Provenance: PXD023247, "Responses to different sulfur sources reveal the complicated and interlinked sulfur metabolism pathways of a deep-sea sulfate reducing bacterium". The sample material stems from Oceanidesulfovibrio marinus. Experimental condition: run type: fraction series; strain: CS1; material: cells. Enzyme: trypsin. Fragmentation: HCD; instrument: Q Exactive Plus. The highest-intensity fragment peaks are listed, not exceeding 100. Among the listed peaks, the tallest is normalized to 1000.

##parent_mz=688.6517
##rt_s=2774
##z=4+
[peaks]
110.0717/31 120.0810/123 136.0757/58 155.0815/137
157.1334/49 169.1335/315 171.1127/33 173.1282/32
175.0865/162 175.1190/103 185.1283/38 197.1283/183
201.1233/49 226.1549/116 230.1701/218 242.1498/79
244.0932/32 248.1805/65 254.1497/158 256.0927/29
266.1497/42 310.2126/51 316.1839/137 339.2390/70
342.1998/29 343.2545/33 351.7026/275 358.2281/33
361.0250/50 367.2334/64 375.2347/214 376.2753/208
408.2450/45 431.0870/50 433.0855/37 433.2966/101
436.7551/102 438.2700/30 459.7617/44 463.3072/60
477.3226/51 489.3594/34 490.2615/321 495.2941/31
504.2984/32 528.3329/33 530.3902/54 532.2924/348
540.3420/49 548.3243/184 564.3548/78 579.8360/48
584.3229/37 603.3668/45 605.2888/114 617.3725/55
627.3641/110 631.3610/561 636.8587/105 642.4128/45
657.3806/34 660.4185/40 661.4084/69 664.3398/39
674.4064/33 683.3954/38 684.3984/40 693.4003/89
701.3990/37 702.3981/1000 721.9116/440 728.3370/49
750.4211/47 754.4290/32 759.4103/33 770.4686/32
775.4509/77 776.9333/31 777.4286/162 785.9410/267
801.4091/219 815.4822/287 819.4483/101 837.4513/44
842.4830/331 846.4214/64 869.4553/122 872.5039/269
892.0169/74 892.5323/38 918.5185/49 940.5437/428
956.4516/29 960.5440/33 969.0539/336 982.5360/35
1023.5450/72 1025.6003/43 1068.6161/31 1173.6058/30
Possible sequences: {"[TMT6plex]-SSGAVAIGPVLQGLNK[TMT6plex]PVN[Deamidated]DLSR": 0.99}
Chemical formula: C115[13C]8H209N31[15N]2O37 | Calculated mass: 2750.5696 Da | Precursor mass error: +2.9 ppm | Cleavages seen: 17 of 22 | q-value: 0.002 | Precursor neutral mass: 2750.578 Da
Ion assignments: 155.0815 (int GP), 157.1334 (int AI-CO), 169.1335 (int PV-CO), 171.1127 (int AV), 173.1282 (int LS-CO), 175.1190 (y1), 185.1283 (int AI), 197.1283 (int PV), 201.1233 (int LS), 230.1701 (whole tag), 242.1498 (int LQ), 254.1497 (int GPV), 310.2126 (int PVL), 367.2334 (int IGPV), 375.2347 (y3), 438.2700 (int PVLQ), 490.2615 (y4), 495.2941 (int PVLQG), 504.2984 (a4), 532.2924 (b4), 579.8360 (y8++), 603.3668 (a5), 605.2888 (y5), 627.3641 (y15+++), 631.3610 (b5), 636.8587 (y9++), 642.4128 (int GLNK[TMT6plex]), 674.4064 (a6), 684.3984 (p-NH3++++), 693.4003 (y10++), 702.3981 (b6), 721.9116 (y11++), 776.9333 (y12-H2O++), 777.4286 (y12-NH3++), 785.9410 (y12++), 801.4091 (y7), 815.4822 (b7), 842.4830 (y13++), 872.5039 (b8), 892.0169 (y14++), 940.5437 (y15++), 960.5440 (y16-NH3++), 969.0539 (y16++), 1025.6003 (y17++), 1068.6161 (b10)